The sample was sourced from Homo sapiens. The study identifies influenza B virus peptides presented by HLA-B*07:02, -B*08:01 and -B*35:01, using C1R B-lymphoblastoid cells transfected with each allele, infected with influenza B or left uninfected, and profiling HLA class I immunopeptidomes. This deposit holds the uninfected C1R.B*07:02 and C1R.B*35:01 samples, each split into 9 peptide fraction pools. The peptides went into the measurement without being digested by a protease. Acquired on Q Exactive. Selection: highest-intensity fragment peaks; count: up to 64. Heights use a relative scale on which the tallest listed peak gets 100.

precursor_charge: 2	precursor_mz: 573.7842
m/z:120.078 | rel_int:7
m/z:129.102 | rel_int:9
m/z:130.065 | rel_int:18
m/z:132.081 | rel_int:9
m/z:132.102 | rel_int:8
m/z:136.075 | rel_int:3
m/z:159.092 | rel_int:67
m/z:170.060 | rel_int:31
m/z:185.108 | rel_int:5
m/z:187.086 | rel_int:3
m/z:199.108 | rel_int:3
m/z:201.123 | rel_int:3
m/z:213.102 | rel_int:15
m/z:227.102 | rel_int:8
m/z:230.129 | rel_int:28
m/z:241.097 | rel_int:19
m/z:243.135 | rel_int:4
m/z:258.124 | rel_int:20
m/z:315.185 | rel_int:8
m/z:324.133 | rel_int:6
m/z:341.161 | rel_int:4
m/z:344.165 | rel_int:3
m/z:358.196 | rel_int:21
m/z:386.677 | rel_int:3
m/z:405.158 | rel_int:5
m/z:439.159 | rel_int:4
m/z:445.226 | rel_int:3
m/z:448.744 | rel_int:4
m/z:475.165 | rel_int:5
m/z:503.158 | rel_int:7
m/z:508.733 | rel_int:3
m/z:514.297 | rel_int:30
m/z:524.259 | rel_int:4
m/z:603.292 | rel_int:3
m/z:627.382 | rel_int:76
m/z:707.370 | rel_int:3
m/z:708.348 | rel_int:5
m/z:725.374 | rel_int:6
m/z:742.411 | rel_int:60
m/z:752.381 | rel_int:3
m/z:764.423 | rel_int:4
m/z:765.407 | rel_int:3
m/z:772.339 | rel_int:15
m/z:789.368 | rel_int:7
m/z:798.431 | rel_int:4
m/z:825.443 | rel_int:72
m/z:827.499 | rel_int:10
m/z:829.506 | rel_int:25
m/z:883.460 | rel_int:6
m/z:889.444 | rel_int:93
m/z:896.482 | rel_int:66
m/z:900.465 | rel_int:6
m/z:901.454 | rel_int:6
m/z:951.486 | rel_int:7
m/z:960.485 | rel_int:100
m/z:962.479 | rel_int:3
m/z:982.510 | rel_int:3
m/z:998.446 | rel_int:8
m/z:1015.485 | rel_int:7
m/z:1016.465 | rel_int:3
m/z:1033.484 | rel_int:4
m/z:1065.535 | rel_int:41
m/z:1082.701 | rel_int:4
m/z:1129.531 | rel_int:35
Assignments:
ion	m/z
y1 +L	132.102
y3 +PE	358.196
y4 +R	514.297
y5 +L	627.382
y6 +D	742.411
y7 +M[Oxidation]	889.444
y7^2	445.226
y8 +A	960.485
b2 +WA	258.124
b3 +M[Oxidation]	405.158
b6 +DLR	789.368
y2-H2O	243.135
y6-NH3	725.374
y7-CH4SO	825.443
y8-CH4SO	896.482
b3-CH4SO	341.161
b6-NH3	772.339
b6-NH3^2	386.677
b8-NH3	998.446
a2	230.129
PE-CO internal	199.108
PE internal	227.102
imm(W)	159.092
Proposed peptides: {"WAM[Oxidation]DLRPEL": 0.99}
Chemical formula: C51H79N13O15S
Monoisotopic mass: 1145.5539 Da
Precursor mass error: -0.1 ppm
Cleavages seen: 7 of 8
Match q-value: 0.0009
Species: Homo sapiens
Order not fixed by the main ion series: P7-E8